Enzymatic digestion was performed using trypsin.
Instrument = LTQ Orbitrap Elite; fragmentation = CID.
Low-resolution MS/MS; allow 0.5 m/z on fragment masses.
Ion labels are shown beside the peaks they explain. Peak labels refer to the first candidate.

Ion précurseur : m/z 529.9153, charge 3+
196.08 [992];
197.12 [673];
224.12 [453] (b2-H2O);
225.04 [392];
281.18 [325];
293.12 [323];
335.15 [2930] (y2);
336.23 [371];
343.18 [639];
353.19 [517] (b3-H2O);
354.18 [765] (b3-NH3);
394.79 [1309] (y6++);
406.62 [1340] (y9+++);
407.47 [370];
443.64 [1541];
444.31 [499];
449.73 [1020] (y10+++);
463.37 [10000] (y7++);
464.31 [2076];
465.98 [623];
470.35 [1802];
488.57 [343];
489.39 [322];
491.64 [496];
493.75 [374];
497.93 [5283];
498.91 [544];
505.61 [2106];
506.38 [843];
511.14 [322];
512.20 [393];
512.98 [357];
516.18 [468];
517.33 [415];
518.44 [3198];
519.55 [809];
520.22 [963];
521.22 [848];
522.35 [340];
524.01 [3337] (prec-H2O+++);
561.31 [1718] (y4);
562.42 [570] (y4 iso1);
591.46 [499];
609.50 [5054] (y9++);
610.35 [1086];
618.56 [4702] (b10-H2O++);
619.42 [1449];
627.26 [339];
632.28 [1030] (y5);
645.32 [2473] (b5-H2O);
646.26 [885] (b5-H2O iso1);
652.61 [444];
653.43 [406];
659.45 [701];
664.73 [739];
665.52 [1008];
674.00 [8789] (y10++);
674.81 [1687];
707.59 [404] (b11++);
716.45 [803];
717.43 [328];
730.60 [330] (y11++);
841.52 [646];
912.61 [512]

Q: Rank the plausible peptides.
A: QIEYEHRAPEC(cam)R - very strong, 99%

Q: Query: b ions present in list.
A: b11.